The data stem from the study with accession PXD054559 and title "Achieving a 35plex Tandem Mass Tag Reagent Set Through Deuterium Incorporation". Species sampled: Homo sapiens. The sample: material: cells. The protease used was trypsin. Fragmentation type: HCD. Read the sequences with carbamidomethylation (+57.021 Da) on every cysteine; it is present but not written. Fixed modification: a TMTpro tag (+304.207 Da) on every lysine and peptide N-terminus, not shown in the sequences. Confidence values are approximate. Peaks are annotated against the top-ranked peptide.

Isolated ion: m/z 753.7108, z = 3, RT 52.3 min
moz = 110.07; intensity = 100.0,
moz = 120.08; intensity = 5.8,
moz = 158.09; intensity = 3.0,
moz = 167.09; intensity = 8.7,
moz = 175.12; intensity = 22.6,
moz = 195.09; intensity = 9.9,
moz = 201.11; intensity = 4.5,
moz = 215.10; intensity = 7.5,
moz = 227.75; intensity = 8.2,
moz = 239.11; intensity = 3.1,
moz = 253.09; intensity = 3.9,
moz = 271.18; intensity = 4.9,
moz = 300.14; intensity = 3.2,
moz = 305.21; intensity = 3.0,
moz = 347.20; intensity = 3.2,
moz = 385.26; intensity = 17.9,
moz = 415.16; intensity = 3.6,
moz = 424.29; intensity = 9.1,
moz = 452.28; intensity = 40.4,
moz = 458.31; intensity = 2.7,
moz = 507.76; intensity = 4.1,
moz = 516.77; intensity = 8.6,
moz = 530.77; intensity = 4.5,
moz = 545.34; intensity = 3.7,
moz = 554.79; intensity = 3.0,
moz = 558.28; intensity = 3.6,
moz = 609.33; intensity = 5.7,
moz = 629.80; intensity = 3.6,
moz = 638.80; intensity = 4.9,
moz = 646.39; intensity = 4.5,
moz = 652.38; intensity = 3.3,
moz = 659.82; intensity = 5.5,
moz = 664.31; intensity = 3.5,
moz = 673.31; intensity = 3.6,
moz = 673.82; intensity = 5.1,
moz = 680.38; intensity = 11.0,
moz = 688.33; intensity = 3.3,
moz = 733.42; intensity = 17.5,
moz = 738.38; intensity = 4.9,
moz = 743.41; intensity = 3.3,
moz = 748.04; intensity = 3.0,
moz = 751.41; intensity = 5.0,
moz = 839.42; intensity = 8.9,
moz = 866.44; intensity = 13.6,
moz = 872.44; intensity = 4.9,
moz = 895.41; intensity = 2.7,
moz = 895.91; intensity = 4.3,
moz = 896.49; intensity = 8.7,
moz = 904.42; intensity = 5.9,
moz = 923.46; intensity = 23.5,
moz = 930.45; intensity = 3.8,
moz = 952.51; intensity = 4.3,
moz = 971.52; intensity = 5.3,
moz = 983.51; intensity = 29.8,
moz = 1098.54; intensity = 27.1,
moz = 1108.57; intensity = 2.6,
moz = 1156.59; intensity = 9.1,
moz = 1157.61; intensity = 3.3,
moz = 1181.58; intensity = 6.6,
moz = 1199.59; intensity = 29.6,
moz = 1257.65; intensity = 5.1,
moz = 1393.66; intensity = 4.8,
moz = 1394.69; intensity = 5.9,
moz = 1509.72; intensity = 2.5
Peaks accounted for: 110.07 imm. H, 120.08 imm. F, 158.09 y1-NH3, 167.09 internal-GH-CO, 175.12 y1, 195.09 internal-GH, 239.11 internal-HT, 271.18 y2-NH3, 300.14 internal-PMA, 305.21 cleaved tag, 415.16 internal-PMAD, 424.29 a1, 452.28 b1, 458.31 y4, 530.77 b7^2, 545.34 y5, 629.80 b9-H2O^2, 638.80 b9^2, 646.39 y6, 652.38 a3, 659.82 y12-H2O^2, 673.31 b10-H2O^2, 673.82 b10-H2O^2 isotope, 680.38 b3, 688.33 y13-H2O^2, 733.42 y7, 748.04 precursor-NH3^3, 751.41 b4, 866.44 b5, 895.41 y17-H2O^2, 895.91 y17-NH3^2, 896.49 y8, 904.42 y17^2, 923.46 b6, 983.51 y9, 1098.54 y10, 1181.58 y11-H2O, 1199.59 y11, 1393.66 y13
Putative peptide: FPMADGHTDSYSTSAVLR
Estimated probability: 99%
Could also be: nothing close
Modified residues: only the fixed ones
Formula: C92[13C]7H152N24[15N]2O32S
Monoisotopic mass: 2258.0962 Da
Error: +6.3 ppm
Explained intensity: 77%
Backbone bonds with an ion: 14 of 17
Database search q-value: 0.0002
Source protein: Liprin-alpha-1 (PPFIA1, Q13136)
Protein's organism: Homo sapiens
Order taken from the database: P2-M3, A15-L17